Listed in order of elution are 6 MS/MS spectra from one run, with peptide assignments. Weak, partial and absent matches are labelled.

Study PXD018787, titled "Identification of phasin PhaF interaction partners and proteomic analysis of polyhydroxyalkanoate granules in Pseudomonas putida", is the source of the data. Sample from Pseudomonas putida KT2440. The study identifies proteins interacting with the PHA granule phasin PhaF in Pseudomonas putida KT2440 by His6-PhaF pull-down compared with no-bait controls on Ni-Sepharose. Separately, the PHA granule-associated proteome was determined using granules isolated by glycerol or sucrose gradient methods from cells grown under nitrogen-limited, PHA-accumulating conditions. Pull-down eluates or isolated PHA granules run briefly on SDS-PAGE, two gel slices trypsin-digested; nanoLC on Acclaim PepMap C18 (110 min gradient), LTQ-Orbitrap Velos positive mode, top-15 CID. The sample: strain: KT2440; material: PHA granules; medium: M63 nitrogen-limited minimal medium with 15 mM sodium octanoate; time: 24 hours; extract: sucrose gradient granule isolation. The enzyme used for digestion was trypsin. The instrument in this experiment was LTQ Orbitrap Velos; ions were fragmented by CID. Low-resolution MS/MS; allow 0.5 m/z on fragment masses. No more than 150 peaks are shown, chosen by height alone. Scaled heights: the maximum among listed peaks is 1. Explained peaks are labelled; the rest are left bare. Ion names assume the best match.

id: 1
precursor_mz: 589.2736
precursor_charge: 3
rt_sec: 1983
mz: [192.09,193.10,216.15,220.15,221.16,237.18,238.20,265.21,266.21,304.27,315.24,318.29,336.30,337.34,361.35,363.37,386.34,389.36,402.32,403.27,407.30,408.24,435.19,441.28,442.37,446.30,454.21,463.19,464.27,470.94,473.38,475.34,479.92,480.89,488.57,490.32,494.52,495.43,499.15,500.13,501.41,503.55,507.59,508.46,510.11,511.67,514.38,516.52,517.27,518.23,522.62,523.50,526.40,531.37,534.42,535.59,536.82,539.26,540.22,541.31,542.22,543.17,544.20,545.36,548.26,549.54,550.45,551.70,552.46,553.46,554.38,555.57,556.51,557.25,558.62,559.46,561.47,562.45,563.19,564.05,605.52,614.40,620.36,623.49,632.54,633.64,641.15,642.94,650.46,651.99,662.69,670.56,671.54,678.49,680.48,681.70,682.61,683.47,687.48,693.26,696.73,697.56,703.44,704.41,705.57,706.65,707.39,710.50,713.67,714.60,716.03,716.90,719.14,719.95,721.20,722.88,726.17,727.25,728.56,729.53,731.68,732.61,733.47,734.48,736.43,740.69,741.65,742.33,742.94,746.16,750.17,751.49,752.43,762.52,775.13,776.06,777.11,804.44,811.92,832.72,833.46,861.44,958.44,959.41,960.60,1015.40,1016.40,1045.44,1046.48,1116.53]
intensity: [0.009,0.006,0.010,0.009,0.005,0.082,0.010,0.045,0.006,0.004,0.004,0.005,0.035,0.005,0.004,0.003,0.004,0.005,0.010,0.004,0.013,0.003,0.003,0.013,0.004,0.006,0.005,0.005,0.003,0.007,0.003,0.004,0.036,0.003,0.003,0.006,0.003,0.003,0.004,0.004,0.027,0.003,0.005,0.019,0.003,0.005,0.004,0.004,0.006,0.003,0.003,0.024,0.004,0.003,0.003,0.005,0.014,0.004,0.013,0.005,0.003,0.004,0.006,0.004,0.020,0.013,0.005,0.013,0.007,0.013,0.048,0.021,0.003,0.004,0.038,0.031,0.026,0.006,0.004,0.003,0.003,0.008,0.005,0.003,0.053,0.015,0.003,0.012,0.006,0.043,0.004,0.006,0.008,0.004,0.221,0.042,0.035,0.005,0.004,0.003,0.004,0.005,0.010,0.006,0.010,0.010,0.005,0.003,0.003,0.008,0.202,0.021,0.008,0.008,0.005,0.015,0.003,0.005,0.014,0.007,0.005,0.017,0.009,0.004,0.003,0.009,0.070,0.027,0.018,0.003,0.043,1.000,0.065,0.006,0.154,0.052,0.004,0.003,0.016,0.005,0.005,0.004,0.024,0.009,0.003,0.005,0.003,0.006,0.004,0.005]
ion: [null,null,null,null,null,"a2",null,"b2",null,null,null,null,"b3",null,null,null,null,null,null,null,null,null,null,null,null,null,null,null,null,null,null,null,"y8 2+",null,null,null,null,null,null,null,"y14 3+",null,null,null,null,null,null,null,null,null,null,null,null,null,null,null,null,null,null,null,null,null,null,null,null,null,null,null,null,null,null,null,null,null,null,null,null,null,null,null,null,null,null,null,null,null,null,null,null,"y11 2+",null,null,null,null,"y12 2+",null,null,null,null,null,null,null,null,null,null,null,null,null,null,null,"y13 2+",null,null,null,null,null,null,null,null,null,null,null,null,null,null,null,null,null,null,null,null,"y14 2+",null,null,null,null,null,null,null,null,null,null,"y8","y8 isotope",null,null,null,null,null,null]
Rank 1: TYAAGE(cam)ASPGTYVHER
Probability: 0.75
Other contenders: nothing close

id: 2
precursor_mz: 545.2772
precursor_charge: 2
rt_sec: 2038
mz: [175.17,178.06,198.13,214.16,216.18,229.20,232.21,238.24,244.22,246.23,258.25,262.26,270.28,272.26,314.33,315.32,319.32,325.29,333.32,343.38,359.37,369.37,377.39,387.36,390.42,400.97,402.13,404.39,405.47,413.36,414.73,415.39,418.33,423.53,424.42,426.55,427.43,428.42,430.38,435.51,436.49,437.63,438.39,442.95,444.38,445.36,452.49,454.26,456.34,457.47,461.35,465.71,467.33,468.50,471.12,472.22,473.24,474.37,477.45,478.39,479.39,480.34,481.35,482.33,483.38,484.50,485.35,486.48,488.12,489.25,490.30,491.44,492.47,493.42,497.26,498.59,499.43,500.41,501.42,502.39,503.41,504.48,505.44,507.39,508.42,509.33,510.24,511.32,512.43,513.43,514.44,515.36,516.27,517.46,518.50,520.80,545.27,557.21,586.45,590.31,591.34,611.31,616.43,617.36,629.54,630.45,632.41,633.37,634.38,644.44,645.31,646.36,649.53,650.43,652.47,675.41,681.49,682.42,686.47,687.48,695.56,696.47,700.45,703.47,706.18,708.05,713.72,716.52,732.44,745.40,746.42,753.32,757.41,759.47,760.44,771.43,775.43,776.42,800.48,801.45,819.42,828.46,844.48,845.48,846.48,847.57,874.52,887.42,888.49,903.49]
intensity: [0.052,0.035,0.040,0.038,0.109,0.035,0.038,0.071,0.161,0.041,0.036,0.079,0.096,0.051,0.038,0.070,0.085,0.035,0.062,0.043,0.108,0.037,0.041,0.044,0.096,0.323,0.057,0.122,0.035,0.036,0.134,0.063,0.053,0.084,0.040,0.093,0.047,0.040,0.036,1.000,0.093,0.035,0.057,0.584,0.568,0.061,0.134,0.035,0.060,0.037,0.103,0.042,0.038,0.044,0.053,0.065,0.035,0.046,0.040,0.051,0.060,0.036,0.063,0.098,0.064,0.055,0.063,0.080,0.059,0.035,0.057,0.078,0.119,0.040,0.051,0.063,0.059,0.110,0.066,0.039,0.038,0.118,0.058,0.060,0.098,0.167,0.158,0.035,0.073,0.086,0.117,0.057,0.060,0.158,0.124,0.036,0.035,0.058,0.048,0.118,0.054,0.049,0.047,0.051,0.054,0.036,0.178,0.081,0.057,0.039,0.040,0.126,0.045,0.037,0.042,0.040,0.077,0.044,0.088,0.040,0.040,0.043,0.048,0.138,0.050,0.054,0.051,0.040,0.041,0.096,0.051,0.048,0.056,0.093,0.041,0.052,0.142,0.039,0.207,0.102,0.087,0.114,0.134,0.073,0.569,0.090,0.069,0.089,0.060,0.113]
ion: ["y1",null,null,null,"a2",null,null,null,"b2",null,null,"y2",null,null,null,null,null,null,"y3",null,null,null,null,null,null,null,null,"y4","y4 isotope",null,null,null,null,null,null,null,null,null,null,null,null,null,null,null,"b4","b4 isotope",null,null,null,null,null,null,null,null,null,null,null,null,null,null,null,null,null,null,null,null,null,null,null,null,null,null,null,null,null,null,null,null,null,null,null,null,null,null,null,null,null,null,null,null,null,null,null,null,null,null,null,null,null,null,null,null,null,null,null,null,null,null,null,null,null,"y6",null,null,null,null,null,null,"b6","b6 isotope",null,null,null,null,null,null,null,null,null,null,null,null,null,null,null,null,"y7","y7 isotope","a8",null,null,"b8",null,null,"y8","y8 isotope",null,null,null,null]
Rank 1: (cam)-SVAELEAASR
Probability: 0.70
Other contenders: nothing close

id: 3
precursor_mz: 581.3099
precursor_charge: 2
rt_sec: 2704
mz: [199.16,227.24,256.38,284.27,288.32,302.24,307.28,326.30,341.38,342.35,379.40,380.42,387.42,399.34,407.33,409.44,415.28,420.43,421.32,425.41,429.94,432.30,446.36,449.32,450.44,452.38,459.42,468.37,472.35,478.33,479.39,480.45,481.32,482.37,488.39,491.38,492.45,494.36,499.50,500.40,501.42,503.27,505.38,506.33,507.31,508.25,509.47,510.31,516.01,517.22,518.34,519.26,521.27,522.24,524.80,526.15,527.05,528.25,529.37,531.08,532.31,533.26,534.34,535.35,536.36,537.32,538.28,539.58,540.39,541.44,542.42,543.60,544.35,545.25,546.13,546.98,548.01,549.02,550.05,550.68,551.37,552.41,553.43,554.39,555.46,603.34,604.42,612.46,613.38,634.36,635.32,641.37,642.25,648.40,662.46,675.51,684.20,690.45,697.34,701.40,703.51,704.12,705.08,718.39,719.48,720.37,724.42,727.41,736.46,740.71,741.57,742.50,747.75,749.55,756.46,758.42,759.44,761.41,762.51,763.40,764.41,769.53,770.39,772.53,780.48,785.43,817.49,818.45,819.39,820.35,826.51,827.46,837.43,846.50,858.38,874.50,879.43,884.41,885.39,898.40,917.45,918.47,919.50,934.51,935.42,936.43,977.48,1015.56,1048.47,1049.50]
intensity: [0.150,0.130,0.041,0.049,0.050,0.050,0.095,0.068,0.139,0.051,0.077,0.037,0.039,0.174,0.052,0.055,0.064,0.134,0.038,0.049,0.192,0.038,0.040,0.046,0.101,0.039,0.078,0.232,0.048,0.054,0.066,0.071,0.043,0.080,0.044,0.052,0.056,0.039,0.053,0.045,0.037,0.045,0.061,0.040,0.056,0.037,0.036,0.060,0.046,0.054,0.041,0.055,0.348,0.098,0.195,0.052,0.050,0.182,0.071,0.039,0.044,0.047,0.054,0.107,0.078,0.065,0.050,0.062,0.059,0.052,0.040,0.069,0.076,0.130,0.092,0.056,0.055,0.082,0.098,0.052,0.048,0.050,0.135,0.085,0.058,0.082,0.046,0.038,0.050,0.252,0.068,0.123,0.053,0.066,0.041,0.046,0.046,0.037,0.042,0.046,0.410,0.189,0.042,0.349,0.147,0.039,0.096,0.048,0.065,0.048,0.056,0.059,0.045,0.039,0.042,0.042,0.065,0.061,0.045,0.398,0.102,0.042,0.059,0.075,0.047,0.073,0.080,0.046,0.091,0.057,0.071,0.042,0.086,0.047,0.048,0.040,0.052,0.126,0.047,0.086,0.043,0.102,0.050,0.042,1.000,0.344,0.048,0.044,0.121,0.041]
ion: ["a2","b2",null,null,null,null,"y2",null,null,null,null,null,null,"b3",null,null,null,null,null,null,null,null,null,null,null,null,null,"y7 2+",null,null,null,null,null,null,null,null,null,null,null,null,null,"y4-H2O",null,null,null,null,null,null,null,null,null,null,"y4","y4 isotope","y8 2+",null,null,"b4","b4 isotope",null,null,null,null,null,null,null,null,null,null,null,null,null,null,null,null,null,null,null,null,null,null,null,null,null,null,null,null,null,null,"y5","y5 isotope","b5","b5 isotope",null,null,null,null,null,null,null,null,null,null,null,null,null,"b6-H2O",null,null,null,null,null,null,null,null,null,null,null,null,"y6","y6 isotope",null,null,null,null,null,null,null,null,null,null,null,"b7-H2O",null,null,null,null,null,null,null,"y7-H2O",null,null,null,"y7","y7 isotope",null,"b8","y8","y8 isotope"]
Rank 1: ILD(cam)ELTLC(cam)K
Probability: 0.65
Other contenders: ILDE(cam)LTLC(cam)K - 0.10
Localization is not certain.

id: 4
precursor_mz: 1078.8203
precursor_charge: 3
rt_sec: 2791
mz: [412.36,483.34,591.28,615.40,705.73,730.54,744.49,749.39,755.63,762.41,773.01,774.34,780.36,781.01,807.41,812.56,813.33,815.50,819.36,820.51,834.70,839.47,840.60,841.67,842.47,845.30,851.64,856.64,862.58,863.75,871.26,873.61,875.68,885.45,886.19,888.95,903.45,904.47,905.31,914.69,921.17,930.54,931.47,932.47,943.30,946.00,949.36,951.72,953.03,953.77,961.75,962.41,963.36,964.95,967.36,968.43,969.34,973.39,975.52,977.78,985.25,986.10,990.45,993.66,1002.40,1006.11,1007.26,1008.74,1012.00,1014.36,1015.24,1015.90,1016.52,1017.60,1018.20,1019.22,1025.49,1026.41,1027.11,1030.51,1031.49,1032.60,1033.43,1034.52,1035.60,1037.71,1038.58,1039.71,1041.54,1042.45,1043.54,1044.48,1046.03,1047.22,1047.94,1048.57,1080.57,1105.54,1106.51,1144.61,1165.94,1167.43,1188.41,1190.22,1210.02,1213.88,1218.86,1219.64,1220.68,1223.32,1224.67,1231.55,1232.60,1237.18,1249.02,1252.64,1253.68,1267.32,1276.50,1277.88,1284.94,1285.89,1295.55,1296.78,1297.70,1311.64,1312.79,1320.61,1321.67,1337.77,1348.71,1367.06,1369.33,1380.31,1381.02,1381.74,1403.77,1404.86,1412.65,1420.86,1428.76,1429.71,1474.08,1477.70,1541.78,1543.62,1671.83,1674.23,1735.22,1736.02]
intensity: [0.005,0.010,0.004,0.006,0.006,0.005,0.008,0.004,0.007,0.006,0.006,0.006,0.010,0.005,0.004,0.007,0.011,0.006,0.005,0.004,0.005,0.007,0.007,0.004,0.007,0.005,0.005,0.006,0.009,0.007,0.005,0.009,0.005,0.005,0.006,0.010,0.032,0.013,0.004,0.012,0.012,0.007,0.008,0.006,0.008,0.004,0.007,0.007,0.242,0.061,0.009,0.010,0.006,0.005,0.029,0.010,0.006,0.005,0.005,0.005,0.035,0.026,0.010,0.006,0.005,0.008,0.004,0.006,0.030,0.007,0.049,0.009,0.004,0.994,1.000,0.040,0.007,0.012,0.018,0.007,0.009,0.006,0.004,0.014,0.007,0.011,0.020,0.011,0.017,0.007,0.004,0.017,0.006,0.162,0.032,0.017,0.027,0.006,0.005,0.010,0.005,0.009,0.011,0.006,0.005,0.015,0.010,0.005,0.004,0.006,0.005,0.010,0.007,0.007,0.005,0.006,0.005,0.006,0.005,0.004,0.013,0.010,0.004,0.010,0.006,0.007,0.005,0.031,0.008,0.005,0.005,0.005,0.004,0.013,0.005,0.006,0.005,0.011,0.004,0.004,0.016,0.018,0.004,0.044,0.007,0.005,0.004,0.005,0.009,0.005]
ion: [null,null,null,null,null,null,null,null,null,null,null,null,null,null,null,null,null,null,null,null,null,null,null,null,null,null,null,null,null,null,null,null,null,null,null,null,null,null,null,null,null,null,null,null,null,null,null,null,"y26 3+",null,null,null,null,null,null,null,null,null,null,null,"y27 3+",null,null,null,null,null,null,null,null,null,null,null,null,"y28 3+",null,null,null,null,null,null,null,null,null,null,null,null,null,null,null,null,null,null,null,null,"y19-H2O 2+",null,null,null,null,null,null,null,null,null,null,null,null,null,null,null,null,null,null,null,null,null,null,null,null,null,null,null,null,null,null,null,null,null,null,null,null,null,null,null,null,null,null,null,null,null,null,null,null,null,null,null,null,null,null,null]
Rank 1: LAPPPPPEPEPEEDDDEQFDDLHAAAPAPK
Probability: 0.50
Other contenders: nothing close

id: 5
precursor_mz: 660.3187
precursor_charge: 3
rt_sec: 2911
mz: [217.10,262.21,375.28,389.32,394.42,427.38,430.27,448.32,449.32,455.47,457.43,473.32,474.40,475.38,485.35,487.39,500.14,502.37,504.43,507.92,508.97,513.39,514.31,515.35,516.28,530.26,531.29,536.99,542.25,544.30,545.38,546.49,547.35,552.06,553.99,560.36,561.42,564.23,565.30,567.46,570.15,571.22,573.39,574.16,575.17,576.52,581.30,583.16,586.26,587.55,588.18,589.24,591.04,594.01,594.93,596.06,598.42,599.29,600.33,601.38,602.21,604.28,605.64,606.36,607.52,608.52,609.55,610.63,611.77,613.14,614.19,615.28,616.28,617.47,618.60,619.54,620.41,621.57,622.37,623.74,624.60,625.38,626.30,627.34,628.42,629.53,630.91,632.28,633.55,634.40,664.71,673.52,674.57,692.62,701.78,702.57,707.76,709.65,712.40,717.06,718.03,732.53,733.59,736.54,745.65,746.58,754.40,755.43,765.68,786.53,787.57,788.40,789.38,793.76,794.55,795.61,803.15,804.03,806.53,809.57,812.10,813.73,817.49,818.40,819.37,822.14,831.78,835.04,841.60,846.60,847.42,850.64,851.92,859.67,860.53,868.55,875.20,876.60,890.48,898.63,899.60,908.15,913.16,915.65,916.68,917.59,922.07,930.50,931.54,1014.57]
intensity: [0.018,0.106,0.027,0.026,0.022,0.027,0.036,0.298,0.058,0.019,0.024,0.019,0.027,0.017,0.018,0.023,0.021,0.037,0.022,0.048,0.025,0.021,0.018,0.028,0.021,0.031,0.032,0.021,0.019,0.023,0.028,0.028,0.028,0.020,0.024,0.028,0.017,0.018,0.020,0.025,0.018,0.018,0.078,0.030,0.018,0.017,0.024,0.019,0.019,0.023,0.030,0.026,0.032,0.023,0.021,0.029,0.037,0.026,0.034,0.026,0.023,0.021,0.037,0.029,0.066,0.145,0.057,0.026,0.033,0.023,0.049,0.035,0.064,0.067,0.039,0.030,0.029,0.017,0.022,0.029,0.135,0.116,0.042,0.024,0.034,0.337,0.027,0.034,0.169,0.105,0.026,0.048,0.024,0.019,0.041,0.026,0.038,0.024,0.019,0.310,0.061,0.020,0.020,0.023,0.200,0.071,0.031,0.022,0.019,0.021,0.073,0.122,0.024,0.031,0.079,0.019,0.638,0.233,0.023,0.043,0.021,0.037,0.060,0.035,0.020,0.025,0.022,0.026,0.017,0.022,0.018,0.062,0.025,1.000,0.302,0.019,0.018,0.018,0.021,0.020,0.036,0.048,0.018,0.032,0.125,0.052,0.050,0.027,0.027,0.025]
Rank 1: unidentified

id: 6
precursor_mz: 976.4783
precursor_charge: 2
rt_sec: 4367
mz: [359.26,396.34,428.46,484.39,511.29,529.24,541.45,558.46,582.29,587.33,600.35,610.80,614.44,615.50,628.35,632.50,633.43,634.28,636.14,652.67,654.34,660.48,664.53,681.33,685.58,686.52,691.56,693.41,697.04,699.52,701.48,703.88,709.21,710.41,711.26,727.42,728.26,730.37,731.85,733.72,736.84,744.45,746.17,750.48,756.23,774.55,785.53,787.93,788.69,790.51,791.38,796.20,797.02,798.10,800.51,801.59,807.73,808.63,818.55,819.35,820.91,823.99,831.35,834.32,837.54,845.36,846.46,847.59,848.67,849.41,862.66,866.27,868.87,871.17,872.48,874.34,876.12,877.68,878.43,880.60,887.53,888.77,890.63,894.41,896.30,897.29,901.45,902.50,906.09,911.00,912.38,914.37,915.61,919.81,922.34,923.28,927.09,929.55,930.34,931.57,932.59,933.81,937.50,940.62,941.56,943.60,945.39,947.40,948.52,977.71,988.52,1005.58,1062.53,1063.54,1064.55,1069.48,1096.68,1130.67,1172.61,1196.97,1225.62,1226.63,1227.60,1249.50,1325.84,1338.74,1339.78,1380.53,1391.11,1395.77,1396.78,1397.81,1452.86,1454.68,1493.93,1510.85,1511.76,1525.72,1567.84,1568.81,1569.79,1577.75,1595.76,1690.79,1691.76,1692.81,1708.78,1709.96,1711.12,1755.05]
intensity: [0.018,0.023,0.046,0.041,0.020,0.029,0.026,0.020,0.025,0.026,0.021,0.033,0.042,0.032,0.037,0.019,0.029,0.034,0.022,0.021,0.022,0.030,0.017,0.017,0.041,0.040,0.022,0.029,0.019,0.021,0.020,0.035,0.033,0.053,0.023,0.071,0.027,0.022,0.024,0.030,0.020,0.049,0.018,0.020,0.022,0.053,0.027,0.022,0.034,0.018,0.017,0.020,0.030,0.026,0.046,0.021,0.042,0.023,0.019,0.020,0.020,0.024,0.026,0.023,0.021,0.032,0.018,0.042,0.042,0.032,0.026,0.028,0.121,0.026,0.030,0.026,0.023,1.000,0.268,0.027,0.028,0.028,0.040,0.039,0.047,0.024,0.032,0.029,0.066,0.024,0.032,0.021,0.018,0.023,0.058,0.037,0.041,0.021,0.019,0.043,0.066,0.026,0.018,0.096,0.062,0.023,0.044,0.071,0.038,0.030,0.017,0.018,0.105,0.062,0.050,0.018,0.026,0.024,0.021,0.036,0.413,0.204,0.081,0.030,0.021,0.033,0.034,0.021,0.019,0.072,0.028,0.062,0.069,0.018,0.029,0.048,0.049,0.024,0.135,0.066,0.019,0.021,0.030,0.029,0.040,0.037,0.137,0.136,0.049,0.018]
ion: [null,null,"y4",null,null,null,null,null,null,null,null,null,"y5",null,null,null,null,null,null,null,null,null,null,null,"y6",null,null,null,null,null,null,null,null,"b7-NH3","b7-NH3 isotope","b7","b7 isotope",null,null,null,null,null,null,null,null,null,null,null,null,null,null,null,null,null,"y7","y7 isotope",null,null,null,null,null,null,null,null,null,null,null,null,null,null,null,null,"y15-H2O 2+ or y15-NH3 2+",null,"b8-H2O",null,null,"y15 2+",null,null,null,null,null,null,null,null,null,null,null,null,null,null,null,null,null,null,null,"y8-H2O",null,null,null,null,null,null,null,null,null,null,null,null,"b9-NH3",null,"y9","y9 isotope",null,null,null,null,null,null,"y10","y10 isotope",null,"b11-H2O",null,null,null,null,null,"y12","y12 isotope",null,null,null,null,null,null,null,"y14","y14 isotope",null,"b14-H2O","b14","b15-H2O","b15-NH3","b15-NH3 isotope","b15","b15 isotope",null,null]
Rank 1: VVWN(deam)GGIYDFDAWAIPK
Probability: 0.98
Other contenders: nothing close
PTMs: deamidation on N4; Formula: C95H130N20O25; Intensity explained: 44%; Cleavages seen: 11 of 16; Order taken from the database: N4-G5, G6-I7, D9-F10, P16-K17